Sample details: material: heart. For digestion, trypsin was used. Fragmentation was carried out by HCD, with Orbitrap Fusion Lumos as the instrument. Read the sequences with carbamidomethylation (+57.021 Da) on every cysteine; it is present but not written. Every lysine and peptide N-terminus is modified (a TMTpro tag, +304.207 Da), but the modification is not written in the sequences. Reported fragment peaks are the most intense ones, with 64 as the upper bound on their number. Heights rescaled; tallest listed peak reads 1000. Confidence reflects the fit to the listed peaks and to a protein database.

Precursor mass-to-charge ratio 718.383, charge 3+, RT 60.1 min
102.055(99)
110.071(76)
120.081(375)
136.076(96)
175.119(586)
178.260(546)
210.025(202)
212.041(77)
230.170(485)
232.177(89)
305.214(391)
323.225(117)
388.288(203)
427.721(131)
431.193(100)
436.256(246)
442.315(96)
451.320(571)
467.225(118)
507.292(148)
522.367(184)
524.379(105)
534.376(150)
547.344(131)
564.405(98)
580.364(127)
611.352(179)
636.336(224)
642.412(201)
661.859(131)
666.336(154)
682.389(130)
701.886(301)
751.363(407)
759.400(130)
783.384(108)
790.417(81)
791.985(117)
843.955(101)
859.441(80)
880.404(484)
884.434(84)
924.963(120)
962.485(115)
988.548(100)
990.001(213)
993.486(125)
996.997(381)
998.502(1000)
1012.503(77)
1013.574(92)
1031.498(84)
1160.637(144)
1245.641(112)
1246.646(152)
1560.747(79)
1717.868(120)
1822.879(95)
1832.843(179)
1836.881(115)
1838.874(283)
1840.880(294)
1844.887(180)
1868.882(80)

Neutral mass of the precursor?
Mass (neutral) 2152.127 Da, computed as (m/z − 1.00728) × 3.

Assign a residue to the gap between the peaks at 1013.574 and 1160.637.
gap=147.063; residue=phenylalanine (F); residue mass=147.068

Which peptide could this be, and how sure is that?
MAEDELFNKYER
Confidence in the match: secure, 99%
Other candidates: none in contention

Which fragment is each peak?
y1	175.119
y3	467.225
y5	1013.574
y6	1160.637
y8++	701.886
y9++	759.400
y11	1717.868
y11++	859.441
b1	436.256
b2	507.292
b3	636.336
b4	751.363
b5	880.404
b6	993.486
b9++	843.955
b11++	990.001
immonium E	102.055
immonium F	120.081
immonium Y	136.076
whole tag	305.214

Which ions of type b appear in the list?
b1, b2, b3, b4, b5, b6, b9 and b11.

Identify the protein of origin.
Nuclear pore complex protein Nup107 (Nup107, Q8BH74), residues 415 to 426.